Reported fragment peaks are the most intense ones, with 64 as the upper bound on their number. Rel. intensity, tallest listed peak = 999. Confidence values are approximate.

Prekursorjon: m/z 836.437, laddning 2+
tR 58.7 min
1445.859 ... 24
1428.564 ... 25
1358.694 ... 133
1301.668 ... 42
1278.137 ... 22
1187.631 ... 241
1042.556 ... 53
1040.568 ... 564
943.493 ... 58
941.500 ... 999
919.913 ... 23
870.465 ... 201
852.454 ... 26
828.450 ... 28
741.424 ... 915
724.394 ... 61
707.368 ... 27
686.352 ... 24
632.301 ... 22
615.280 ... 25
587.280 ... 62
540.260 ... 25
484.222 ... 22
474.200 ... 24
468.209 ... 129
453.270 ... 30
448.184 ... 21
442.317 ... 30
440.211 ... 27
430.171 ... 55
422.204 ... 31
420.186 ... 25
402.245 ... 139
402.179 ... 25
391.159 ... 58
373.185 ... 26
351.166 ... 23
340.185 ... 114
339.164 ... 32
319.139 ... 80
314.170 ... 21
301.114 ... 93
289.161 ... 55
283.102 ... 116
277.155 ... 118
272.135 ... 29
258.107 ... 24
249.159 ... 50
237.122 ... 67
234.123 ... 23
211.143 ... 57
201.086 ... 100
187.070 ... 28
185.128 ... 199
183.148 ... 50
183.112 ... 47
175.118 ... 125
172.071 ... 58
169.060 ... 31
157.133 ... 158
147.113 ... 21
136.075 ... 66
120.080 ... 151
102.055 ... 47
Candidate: LAEGNFVAEPLEINR
Probability correct: 0.99
Chemical formula: C74H118N20O24; Monoisotopic mass: 1670.8628 Da; Protein: Methyl-accepting transducer domain-containing protein (HMPREF9195_00883, A0AA87TFC8); Residues: 246-260; Observed mass: 1670.859 Da
Annotated peaks: 941.500 y8, 741.424 y6, 1040.568 y9, 1187.631 y10, 870.465 y7, 185.128 b2, 157.133 a2, 120.080 imm F, 402.245 y3, 1358.694 y12, 468.209 b5-NH3, 175.118 y1, 283.102 internal EGN-H2O, 340.185 internal EPL, 201.086 internal AE, 301.114 internal EGN, 319.139 internal GNF, 724.394 y6-NH3, 172.071 internal GN, 211.143 internal PL, 289.161 y2, 183.148 internal PL-CO, 102.055 imm E, 1301.668 y11, 169.060 internal EG-H2O, 453.270 internal PLEI, 272.135 y2-NH3, 187.070 internal EG, 852.454 y7-H2O, 615.280 b6-NH3, 258.107 internal AEG, 632.301 b6, 448.184 internal EGNF, 314.170 b3

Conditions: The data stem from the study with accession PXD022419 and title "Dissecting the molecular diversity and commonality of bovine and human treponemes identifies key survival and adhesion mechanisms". Comparative genomics of bovine digital dermatitis treponemes, human treponemes and a bovine gastrointestinal treponeme, supported by shotgun proteomics of the sequenced strains grown in routine culture. Proteomes were used to confirm expression of genes unique to bovine strains, such as the phosphate utilisation cluster and the mannuronic acid sugar pathway. Experimental condition: material: cell pellet. The digesting enzyme was trypsin. Recorded on Q Exactive.